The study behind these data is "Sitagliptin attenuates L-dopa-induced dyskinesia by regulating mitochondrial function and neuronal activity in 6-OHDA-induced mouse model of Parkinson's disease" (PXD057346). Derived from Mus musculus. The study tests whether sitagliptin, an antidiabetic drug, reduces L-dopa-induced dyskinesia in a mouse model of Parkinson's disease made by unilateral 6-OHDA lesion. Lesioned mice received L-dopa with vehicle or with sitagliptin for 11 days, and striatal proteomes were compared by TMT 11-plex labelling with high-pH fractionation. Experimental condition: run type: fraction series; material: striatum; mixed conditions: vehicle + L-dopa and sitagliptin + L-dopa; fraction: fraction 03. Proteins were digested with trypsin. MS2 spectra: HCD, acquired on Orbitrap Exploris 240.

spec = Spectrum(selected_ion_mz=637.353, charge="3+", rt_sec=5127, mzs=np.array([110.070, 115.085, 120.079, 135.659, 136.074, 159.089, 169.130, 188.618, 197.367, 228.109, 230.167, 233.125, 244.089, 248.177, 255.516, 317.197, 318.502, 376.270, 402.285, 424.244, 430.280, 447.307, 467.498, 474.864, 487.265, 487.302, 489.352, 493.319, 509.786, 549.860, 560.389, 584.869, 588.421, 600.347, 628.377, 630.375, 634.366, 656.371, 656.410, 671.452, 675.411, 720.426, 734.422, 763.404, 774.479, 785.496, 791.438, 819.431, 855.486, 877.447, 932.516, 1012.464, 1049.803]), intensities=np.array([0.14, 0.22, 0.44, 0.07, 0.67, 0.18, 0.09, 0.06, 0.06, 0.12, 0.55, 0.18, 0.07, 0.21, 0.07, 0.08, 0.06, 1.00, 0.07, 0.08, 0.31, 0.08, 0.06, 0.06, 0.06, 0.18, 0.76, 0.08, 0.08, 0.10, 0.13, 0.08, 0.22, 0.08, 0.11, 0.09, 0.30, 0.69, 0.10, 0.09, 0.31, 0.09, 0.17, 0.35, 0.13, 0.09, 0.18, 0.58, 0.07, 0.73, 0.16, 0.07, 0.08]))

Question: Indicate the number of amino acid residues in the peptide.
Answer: The peptide has 12 residues.

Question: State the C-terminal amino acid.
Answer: Residue: lysine (K).

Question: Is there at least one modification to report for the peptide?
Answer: Yes. On the peptide: a TMT 6/10/11-plex tag on the N-terminus, oxidation on M9 and a TMT 6/10/11-plex tag on K12.

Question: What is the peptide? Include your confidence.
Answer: (tmt)-SLPEYLENM(ox)VIK(tmt)
Reliability: firm, 99%

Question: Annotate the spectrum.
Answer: 136.074 Y immonium, 230.167 intact tag, 244.089 internal EN, 317.197 b1, 376.270 y1, 402.285 a2, 430.280 b2, 489.352 y2, 588.421 y3, 628.377 a4, 656.371 b4, 671.452 y4-CH4SO, 785.496 y5-CH4SO, 791.438 a5, 819.431 b5, 932.516 b6